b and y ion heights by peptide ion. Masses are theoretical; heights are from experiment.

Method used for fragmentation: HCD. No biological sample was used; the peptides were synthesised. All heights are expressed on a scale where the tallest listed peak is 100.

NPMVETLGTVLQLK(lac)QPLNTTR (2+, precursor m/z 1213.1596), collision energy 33
1984.107 | 25.7 "y17"
1855.065 | 17.5 "y16"
1754.017 | 26.8 "y15"
1640.933 | 100.0 "y14"
1583.911 | 25.0 "y13"
1482.864 | 38.3 "y12"
1383.795 | 67.9 "y11"
1270.711 | 43.5 "y10"
1142.653 | 39.3 "y9"
1029.569 | 42.7 "y8"
829.453 | 40.0 "y7"
785.386 | 12.3 "b7"
701.394 | 77.9 "y6"
672.302 | 9.8 "b6"
571.254 | 15.8 "b5"
491.257 | 10.4 "y4"
442.212 | 30.0 "b4"
343.143 | 60.2 "b3"
212.103 | 34.0 "b2"
175.119 | 15.7 "y1"

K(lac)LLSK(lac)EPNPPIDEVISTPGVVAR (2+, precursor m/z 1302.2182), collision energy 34
1760.954 | 70.7 "y17"
1549.858 | 89.0 "y15"
1452.806 | 22.3 "y14"
1242.669 | 16.4 "y12"
1127.642 | 35.4 "y11"
998.599 | 19.6 "y10"
899.531 | 29.5 "y9"
843.482 | 22.9 "b6"
786.447 | 58.1 "y8"
775.433 | 48.1 "y15++"
598.367 | 100.0 "y6"
514.324 | 24.6 "b4"
427.292 | 80.4 "b3"
345.224 | 13.8 "y3"
314.207 | 77.1 "b2"
246.156 | 13.4 "y2"
175.119 | 52.7 "y1"

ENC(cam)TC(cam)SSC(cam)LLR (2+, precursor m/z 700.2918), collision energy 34
1156.491 | 38.4 "y9"
996.460 | 81.7 "y8"
895.412 | 100.0 "y7"
735.382 | 78.8 "y6"
648.350 | 36.5 "y5"
578.749 | 2.8 "y9++"
561.318 | 16.1 "y4"
404.123 | 4.0 "b3"
401.287 | 11.3 "y3"
288.203 | 14.2 "y2"
244.093 | 9.5 "b2"
175.119 | 68.6 "y1"

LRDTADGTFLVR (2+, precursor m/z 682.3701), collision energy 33
1189.621 | 19.4 "b11"
1094.548 | 57.1 "y10"
1090.553 | 28.0 "b10"
979.521 | 28.1 "y9"
977.469 | 33.4 "b9"
878.473 | 17.4 "y8"
830.400 | 13.3 "b8"
807.436 | 16.0 "y7"
729.353 | 2.8 "b7"
692.409 | 100.0 "y6"
672.331 | 82.2 "b6"
625.828 | 7.9 "y11++"
557.304 | 3.4 "b5"
545.780 | 1.9 "b10++"
534.340 | 5.8 "y4"
489.238 | 2.4 "b9++"
486.267 | 2.2 "b4"
415.704 | 2.3 "b8++"
387.271 | 3.2 "y3"
385.219 | 18.4 "b3"
274.187 | 5.4 "y2"
270.192 | 12.8 "b2"
175.119 | 58.4 "y1"

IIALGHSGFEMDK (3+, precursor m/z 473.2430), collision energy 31
1191.546 | 0.3 "y11"
1120.509 | 0.5 "y10"
1007.425 | 5.1 "y9"
950.404 | 0.8 "y8"
813.345 | 10.7 "y7"
726.313 | 2.2 "y6"
692.409 | 0.3 "b7"
652.819 | 8.2 "y12++"
596.277 | 20.9 "y11++"
560.758 | 4.5 "y10++"
522.223 | 1.5 "y4"
504.216 | 5.9 "y9++"
475.705 | 11.2 "y8++"
393.180 | 3.3 "y3"
303.192 | 0.5 "b6++"
298.213 | 0.6 "b3"
262.140 | 10.9 "y2"
227.175 | 13.7 "b2"
147.113 | 100.0 "y1"

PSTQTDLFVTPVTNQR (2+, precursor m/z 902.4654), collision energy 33
1706.871 | 6.0 "y15"
1619.839 | 5.8 "y14"
1518.791 | 10.3 "y13"
1501.753 | 4.8 "b14"
1390.733 | 45.4 "y12"
1289.685 | 47.9 "y11"
1174.658 | 47.3 "y10"
1090.542 | 53.4 "b10"
1061.574 | 100.0 "y9"
989.494 | 3.4 "b9"
914.505 | 79.9 "y8"
890.425 | 8.4 "b8"
815.437 | 84.4 "y7"
743.357 | 10.6 "b7"
714.389 | 87.1 "y6"
645.346 | 34.5 "y11++"
630.273 | 30.9 "b6"
617.337 | 3.5 "y5"
518.268 | 13.1 "y4"
515.246 | 6.3 "b5"
417.220 | 5.5 "y3"
414.198 | 17.7 "b4"
286.140 | 6.7 "b3"
185.092 | 16.2 "b2"
175.119 | 24.6 "y1"